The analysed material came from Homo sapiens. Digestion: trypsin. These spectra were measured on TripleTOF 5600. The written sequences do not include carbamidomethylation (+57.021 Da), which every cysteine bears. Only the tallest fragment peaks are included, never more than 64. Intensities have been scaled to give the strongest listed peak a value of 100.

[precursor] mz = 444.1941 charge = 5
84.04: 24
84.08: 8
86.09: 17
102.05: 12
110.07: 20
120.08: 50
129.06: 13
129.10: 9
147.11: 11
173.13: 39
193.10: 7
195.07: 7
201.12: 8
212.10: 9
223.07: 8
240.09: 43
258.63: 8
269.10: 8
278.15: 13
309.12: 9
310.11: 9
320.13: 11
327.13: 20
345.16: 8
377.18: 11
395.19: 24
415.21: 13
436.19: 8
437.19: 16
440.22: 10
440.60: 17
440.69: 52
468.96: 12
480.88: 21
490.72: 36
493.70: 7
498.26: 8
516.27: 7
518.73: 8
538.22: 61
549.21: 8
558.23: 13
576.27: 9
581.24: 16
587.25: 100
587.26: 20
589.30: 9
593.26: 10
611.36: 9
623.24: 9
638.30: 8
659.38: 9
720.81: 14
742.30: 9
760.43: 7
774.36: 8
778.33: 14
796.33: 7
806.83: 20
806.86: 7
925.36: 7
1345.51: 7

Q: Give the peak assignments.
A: 278.15: y2, 415.21: y3, 258.63: y4^2+, 774.36: y6, 720.81: y11^2+, 480.88: y11^3+, 778.33: y12^2+, 806.83: y13^2+, 538.22: y13^3+, 587.25: y14^3+, 593.26: b10^2+, 498.26: y4-H2O, 240.09: b2-H2O, 327.13: b3-H2O, 440.22: b4-H2O, 440.60: p-H2O^5+, 84.08: immonium K-NH3, 86.09: immonium L/I

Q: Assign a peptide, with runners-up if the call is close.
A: EQSIFGDHRDEEEETHMK (0.99)

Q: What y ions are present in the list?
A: y2, y3, y4, y6, y11, y12, y13 and y14.

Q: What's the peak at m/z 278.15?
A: Peak at m/z 278.15, assigned y2: the last 2 residues (MK), charge 1+.